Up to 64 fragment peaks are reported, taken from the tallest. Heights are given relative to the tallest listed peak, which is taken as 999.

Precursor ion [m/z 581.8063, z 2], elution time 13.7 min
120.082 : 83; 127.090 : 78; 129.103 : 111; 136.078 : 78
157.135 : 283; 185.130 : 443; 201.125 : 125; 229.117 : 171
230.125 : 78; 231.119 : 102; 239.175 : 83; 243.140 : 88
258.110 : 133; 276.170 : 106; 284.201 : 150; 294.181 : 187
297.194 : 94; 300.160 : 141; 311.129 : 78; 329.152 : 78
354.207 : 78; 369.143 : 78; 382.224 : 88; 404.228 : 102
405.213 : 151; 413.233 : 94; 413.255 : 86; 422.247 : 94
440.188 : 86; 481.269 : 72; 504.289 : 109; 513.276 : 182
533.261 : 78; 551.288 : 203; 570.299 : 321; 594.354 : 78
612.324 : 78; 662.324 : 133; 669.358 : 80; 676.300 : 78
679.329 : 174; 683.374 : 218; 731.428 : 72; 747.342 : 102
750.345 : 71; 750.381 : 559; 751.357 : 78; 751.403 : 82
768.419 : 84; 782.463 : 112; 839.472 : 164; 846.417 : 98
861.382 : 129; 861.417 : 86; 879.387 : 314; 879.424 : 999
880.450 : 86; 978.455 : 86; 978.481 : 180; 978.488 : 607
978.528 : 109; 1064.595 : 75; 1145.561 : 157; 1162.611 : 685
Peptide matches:
* ALVEAQEQFK 99%
Modified residues: none; Formula: C52H83N13O17; Cleavages seen: 7 of 9; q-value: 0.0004; Neutral mass: 1161.598 Da; Order not shown by the fragments: A1-L2, F9-K10
Peak identities:
120.082 : 83 F immonium; 127.090 : 78 ?; 129.103 : 111 y1-H2O; 136.078 : 78 ?
157.135 : 283 a2; 185.130 : 443 b2; 201.125 : 125 internal VE-CO; 229.117 : 171 internal VE
230.125 : 78 ?; 231.119 : 102 ?; 239.175 : 83 ?; 243.140 : 88 ?
258.110 : 133 internal QE; 276.170 : 106 y2-H2O; 284.201 : 150 b3; 294.181 : 187 y2
297.194 : 94 ?; 300.160 : 141 ?; 311.129 : 78 ?; 329.152 : 78 ?
354.207 : 78 ?; 369.143 : 78 ?; 382.224 : 88 ?; 404.228 : 102 y3-H2O
405.213 : 151 y3-NH3; 413.233 : 94 b4; 413.255 : 86 ?; 422.247 : 94 y3
440.188 : 86 ?; 481.269 : 72 ?; 504.289 : 109 ?; 513.276 : 182 ?
533.261 : 78 y4-H2O; 551.288 : 203 y4; 570.299 : 321 ?; 594.354 : 78 ?
612.324 : 78 b6; 662.324 : 133 y5-NH3; 669.358 : 80 ?; 676.300 : 78 ?
679.329 : 174 y5; 683.374 : 218 ?; 731.428 : 72 ?; 747.342 : 102 ?
750.345 : 71 ?; 750.381 : 559 y6; 751.357 : 78 ?; 751.403 : 82 ?
768.419 : 84 ?; 782.463 : 112 ?; 839.472 : 164 ?; 846.417 : 98 ?
861.382 : 129 ?; 861.417 : 86 y7-H2O; 879.387 : 314 ?; 879.424 : 999 y7
880.450 : 86 ?; 978.455 : 86 ?; 978.481 : 180 ?; 978.488 : 607 y8
978.528 : 109 ?; 1064.595 : 75 ?; 1145.561 : 157 ?; 1162.611 : 685 p

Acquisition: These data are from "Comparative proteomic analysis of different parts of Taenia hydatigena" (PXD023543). Derived from Taenia hydatigena. Digest: trypsin. These spectra were measured on TripleTOF 5600.